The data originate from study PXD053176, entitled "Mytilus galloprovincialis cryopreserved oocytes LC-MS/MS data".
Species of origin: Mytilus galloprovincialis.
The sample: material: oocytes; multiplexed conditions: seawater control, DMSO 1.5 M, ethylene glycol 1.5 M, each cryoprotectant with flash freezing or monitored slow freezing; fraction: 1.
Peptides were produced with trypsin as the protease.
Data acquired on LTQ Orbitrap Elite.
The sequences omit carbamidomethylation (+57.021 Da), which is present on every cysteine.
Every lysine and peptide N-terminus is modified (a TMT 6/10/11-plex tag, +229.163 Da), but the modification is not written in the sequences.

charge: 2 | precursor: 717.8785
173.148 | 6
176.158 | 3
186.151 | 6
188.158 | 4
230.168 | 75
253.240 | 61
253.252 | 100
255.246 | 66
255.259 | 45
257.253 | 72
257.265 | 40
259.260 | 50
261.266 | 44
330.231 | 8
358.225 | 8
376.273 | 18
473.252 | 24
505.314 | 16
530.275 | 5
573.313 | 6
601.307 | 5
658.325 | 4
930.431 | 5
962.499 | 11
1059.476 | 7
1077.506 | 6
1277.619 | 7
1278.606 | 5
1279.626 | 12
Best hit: QDGAGSGQEK (confidence 99%)
Elemental formula: C53[13C]8H101N15[15N]2O22 | Monoisotopic mass: 1433.7516 Da | Precursor mass error: -6.4 ppm | Matched intensity: 27% | Bonds covered: 7 of 9 | Neutral mass: 1433.742 Da | Residues whose order the peaks leave open: S6-Q8
Ions assigned: 376.273 y1; 505.314 y2; 962.499 y8; 358.225 b1; 473.252 b2; 530.275 b3; 601.307 b4; 658.325 b5; 930.431 b8; 1059.476 b9; 330.231 a1; 573.313 a4; 230.168 intact tag